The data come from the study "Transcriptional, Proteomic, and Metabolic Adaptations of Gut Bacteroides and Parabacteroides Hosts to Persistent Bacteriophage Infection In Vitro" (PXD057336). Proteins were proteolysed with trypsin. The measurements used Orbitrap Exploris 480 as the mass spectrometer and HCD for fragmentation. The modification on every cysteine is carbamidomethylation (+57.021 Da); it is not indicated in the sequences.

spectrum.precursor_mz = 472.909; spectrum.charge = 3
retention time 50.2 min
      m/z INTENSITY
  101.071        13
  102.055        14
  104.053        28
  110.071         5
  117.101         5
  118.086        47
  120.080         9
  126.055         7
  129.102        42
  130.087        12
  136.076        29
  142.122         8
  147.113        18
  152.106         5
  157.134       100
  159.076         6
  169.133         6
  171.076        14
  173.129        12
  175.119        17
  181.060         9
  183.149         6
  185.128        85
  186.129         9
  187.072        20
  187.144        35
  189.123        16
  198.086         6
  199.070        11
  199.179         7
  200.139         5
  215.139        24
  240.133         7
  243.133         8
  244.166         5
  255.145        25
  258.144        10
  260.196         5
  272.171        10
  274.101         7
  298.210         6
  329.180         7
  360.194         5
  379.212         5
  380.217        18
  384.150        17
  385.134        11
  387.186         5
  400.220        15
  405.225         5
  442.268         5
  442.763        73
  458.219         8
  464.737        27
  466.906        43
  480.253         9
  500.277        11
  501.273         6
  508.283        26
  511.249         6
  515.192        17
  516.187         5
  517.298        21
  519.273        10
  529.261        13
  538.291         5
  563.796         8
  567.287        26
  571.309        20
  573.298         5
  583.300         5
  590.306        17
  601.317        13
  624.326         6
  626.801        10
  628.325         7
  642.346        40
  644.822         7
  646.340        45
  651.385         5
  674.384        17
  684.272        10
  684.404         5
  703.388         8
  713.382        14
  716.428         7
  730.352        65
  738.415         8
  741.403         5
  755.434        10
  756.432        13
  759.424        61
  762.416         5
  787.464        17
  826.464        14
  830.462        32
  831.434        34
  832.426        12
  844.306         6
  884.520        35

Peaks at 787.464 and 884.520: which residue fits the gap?
They sit 97.056 apart, and that matches proline (P) (residue mass 97.053).

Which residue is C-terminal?
Lysine, K.

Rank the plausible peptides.
QSGEMPLERLEK
Posterior probability: 99%

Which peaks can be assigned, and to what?
101.07: a(1), 102.06: imm E, 104.05: imm M, 129.10: y(1)-H2O, 130.09: y(1)-NH3, 147.11: y(1), 198.09: b(2)-H2O, 199.07: b(2)-NH3, 258.14: y(2)-H2O, 274.10: int SGE, 329.18: y(5)-NH3^2+, 384.15: b(4)-H2O, 385.13: b(4)-NH3, 442.76: y(7)^2+, 466.91: p-H2O^3+, 508.28: y(8)^2+, 515.19: b(5)-H2O, 563.80: y(9)-H2O^2+, 601.32: y(10)^2+, 626.80: b(11)-H2O^2+, 674.38: y(5), 738.42: int PLERLE, 787.46: y(6), 884.52: y(7)
Probably mixed in: LAIEKEAAV (2+, m/z 472.28): 118.09: y(1), 185.13: b(2), 189.12: y(2), 298.21: b(3), 517.30: y(5), 646.34: y(6), 755.43: b(7), 759.42: y(7), 826.46: b(8), 830.46: y(8)